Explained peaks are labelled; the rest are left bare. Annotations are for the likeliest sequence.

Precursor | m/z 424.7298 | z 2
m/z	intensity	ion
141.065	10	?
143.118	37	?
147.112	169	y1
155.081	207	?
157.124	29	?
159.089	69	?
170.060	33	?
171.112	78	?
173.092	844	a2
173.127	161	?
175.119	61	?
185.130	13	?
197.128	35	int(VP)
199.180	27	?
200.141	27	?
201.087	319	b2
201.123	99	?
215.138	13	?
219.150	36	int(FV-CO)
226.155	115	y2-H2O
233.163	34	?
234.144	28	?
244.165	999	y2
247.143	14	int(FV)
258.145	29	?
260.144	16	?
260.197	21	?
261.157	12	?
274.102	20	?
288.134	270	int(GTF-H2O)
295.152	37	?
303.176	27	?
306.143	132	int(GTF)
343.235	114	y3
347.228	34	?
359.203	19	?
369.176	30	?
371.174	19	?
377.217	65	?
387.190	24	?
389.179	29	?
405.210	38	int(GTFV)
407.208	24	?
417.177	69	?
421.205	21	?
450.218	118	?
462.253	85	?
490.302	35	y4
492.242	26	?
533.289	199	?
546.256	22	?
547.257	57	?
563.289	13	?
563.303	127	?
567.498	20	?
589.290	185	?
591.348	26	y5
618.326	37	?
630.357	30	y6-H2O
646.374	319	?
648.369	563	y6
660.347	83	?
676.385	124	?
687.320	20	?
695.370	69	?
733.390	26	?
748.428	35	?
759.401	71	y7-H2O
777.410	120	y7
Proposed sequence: AEGTFVPK 0.99
Modifications: none | Molecular formula: C39H61N9O12 | Calculated mass: 847.4440 Da | Precursor neutral mass: 847.445 Da

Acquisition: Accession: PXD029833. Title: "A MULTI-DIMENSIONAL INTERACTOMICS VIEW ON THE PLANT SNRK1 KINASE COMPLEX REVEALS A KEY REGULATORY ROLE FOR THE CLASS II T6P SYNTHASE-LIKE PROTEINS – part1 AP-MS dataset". This sample is of Arabidopsis thaliana origin. The digest was prepared with trypsin.